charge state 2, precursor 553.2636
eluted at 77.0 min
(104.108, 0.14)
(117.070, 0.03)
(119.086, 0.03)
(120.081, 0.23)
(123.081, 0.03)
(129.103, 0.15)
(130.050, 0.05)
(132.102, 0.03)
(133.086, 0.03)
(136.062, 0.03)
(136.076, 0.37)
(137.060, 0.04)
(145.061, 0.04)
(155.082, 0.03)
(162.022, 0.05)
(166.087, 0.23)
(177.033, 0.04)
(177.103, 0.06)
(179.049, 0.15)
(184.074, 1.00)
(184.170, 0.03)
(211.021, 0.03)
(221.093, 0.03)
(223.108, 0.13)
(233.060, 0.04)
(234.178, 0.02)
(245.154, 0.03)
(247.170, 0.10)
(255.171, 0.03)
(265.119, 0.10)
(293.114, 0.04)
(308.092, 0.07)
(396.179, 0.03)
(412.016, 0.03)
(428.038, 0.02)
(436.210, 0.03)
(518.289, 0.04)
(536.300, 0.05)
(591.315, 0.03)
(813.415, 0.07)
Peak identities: 120.081 is Imm-F, 136.076 is Imm-Y, 166.087 is y1+, 223.108 is y2+, 265.119 is a2+, 293.114 is b2+, 591.315 is b5+, 813.415 is y7+
Rank 1: YEKLGEYGF
Posterior probability: 0.99
Modified residues: none
Elemental formula: C53H72N10O16
Calculated mass: 1104.5128 Da
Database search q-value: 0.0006
Precursor neutral mass: 1104.513 Da
Order not shown by the fragments: Y1-E2, K3-G5, E6-Y7

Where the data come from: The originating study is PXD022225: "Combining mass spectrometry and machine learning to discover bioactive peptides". The material is from Mus musculus. No enzymatic digestion preceded the measurement of these peptides. Fragmentation type: HCD.